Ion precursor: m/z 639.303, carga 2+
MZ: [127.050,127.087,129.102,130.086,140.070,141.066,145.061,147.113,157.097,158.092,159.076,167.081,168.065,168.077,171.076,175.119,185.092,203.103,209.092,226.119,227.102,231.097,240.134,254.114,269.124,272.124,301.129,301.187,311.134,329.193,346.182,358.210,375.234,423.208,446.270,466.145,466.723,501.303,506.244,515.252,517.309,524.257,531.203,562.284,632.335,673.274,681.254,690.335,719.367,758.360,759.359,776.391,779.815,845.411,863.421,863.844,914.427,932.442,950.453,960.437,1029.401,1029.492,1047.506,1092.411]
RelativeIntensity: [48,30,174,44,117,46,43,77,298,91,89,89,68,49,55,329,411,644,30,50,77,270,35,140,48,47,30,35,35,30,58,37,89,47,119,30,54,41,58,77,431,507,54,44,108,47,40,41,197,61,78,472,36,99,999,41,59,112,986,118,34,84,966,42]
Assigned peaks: 175.119 [y1+ +R], 375.234 [y3+ +SI], 446.270 [y4+ +A], 517.309 [y5+ +A], 632.335 [y6+ +D], 719.367 [y7+ +S], 776.391 [y8+ +G], 863.421 [y9+ +S], 950.453 [y10+ +S], 1047.506 [y11+ +P], 524.257 [y11++], 231.097 [b2+ +TE], 158.092 [y1-NH3+], 358.210 [y3-NH3+], 759.359 [y8-NH3+], 845.411 [y9-H2O+], 423.208 [y9-H2O++], 932.442 [y10-H2O+], 466.723 [y10-H2O++], 1029.492 [y11-H2O+], 515.252 [y11-H2O++], 203.103 [a2+], 127.050 [internal SG-H2O], 141.066 [internal AS-H2O], 145.061 [internal SG], 157.097 [internal PS-CO], 159.076 [internal AS], 167.081 [internal PS-H2O], 185.092 [internal PS], 209.092 [internal EP-H2O], 227.102 [internal EP], 254.114 [internal PSS-H2O], 272.124 [internal PSS], 531.203 [internal PSSGSD]
Plausible peptides:
1) TEPSSGSDAASIR (confidence 0.99)
Modified residues: none; Calculated mass: 1276.5895 Da; Cleavages seen: 10 of 12; Organism: Homo sapiens; Residues whose order the peaks leave open: T1-E2, S11-I12

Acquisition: Source species: Homo sapiens. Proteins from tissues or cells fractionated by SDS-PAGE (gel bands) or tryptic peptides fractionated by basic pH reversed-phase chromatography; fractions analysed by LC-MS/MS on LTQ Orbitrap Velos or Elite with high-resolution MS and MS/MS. The sample: clinical group: histologically normal; time: adult; material: gallbladder; extract: basic reversed-phase peptide fractionation; method: basic reversed-phase fractionation, LTQ Orbitrap Elite; fraction: 10. Precursor fragmentation: HCD.